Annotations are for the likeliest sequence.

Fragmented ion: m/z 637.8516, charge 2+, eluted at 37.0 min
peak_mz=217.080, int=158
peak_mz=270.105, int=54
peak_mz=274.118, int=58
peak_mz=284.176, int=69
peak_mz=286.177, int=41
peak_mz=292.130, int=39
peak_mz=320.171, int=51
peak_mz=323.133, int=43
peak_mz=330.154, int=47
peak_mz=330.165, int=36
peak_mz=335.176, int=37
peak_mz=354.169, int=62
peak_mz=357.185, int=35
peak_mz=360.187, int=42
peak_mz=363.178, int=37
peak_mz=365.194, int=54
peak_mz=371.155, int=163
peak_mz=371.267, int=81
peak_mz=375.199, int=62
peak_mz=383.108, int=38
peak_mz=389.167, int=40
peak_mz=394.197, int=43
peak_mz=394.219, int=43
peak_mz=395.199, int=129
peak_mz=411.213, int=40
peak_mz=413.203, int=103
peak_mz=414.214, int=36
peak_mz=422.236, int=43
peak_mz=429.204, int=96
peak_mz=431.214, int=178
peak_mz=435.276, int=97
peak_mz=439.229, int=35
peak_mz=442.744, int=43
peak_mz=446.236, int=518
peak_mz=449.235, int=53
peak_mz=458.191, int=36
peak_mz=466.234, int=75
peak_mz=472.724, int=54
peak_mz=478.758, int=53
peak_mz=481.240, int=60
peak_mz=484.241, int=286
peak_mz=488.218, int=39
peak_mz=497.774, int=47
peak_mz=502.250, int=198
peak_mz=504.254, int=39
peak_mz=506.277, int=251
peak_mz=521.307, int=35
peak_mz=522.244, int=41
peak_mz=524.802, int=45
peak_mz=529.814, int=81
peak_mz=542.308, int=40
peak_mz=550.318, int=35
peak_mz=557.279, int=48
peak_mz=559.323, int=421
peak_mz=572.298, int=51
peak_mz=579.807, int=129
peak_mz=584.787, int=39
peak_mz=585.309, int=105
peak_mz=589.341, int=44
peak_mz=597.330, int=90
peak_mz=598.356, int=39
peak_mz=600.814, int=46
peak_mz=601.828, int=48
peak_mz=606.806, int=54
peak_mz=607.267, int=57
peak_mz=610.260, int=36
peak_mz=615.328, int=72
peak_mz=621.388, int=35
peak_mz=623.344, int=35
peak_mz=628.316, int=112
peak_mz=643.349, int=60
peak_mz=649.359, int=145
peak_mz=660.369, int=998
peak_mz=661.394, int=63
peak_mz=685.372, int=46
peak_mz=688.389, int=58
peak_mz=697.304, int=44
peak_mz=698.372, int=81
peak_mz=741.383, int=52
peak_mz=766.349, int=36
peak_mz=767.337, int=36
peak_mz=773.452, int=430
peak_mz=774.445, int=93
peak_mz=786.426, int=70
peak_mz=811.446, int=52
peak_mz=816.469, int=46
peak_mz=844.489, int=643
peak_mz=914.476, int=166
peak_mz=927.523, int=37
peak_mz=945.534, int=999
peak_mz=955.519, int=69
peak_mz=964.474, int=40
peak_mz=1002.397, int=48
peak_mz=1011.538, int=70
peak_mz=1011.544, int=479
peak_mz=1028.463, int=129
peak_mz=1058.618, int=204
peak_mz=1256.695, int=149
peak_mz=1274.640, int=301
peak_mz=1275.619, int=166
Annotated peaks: b2 217.08 | internal-LTA 286.18 | b3 330.17 | y3-H2O 357.19 | y3 375.20 | b4-H2O 413.20 | b4 431.21 | y4 446.24 | b5-H2O 484.24 | b5 502.25 | y10 2+ 529.81 | y5 559.32 | b6-H2O 597.33 | b6 615.33 | y6 660.37 | b7-H2O 698.37 | y7 773.45 | y8 844.49 | y9-H2O 927.52 | y9 945.53 | b10-H2O 1011.54 | y10 1058.62
Interpretation: SELTALTIAEAR
Conf.: 99%
Close rivals: none
Monoisotopic mass: 1273.6878 Da
Explained intensity: 50%
Bond coverage: 8 of 11
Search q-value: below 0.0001
Stretches of unproven order: S1-E2, E10-R12

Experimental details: Sample origin: Brucella abortus. Sample details: material: cell lysate; extract: Strep-tag affinity pull-down of MpcA (MagStrep XT beads). Proteolysis: trypsin. MS used: timsTOF Pro.